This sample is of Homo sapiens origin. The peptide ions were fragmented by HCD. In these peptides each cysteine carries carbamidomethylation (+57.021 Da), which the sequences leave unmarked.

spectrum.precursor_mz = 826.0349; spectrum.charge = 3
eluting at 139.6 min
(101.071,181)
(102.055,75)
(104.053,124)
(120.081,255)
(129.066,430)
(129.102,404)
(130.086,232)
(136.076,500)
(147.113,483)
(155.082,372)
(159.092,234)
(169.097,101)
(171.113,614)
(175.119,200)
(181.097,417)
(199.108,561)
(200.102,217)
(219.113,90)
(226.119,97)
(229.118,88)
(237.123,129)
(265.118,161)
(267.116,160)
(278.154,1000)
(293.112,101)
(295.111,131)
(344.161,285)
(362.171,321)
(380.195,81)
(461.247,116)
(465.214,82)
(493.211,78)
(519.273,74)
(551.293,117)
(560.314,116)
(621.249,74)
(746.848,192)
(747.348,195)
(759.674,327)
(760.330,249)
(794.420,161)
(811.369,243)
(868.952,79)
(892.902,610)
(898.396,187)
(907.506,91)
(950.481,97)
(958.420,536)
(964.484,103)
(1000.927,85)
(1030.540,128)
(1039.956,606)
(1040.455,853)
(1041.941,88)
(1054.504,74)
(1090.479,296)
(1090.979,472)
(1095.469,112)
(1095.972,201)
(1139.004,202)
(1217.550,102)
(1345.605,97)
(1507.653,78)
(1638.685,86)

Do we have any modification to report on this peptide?
None.

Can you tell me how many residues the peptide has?
Residue count: 21.

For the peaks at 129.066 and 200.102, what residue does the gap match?
The peaks are 71.036 apart, matching alanine (A) with residue mass 71.037.

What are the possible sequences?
{"AGAPTYMYEFQYRPSFSSDMK": "99%"}

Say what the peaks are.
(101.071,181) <a2>
(102.055,75) <immonium E>
(104.053,124) <immonium M>
(120.081,255) <immonium F>
(129.066,430) <b2>
(129.102,404) <y1-H2O>
(130.086,232) <y1-NH3>
(136.076,500) <immonium Y>
(147.113,483) <y1>
(155.082,372) <?>
(159.092,234) <?>
(169.097,101) <internal AP>
(171.113,614) <internal PT-CO>
(175.119,200) <?>
(181.097,417) <internal PT-H2O>
(199.108,561) <internal PT>
(200.102,217) <b3>
(219.113,90) <?>
(226.119,97) <internal GAP>
(229.118,88) <?>
(237.123,129) <internal TY-CO>
(265.118,161) <internal TY>
(267.116,160) <internal YM-CO>
(278.154,1000) <y2>
(293.112,101) <internal YE>
(295.111,131) <internal YM>
(344.161,285) <internal PTY-H2O>
(362.171,321) <internal PTY>
(380.195,81) <b5-H2O>
(461.247,116) <?>
(465.214,82) <?>
(493.211,78) <internal PTYM>
(519.273,74) <?>
(551.293,117) <?>
(560.314,116) <?>
(621.249,74) <internal PSFSSD>
(746.848,192) <y12++>
(747.348,195) <y12++ 13C>
(759.674,327) <y18+++>
(760.330,249) <?>
(794.420,161) <?>
(811.369,243) <y13++>
(868.952,79) <?>
(892.902,610) <y14++>
(898.396,187) <y8>
(907.506,91) <?>
(950.481,97) <?>
(958.420,536) <y15++>
(964.484,103) <?>
(1000.927,85) <?>
(1030.540,128) <?>
(1039.956,606) <y16++>
(1040.455,853) <y16++ 13C>
(1041.941,88) <?>
(1054.504,74) <y9>
(1090.479,296) <y17++>
(1090.979,472) <b19-H2O++>
(1095.469,112) <?>
(1095.972,201) <?>
(1139.004,202) <y18++>
(1217.550,102) <y10>
(1345.605,97) <?>
(1507.653,78) <?>
(1638.685,86) <?>